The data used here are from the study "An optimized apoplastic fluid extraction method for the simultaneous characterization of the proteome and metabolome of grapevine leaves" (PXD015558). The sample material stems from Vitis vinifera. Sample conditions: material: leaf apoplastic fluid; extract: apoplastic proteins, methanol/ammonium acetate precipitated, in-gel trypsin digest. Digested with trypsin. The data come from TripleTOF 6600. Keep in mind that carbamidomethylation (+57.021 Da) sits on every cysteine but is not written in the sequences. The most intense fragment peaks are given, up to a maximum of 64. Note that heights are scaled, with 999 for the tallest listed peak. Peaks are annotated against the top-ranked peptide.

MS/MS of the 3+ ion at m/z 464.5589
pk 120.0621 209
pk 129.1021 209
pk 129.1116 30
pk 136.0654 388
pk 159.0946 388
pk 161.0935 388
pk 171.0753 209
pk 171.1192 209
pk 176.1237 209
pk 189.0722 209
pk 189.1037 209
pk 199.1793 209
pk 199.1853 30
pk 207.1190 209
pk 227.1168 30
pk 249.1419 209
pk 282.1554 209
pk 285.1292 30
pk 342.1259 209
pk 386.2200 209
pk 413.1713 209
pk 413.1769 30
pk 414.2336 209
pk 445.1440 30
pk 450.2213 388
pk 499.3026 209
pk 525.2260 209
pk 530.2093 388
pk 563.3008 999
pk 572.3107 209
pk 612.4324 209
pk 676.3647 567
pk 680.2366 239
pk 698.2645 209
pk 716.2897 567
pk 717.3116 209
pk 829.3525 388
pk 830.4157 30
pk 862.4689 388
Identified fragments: 129.1116 = imm. R, 159.0946 = imm. W, 161.0935 = a2, 171.0753 = b2-H2O, 282.1554 = y4++, 342.1259 = int(DPE), 386.2200 = y3-CH4SO, 413.1769 = int(PEW), 450.2213 = y3, 499.3026 = y4-CH4SO, 530.2093 = b5, 563.3008 = y4, 676.3647 = y5, 698.2645 = b6-H2O, 716.2897 = b6, 829.3525 = b7, 862.4689 = y6
Hits:
1) STDPEWLIM[+15.9949]QR: strong, 90%
Mods: oxidation on M9 | Calculated mass: 1390.6551 Da | Precursor error: -0.2 ppm | Matched intensity: 60% | Bond coverage: 4 of 10 | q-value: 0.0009 | Observed mass: 1390.655 Da | Residues whose order the peaks leave open: S1-E5, M9-R11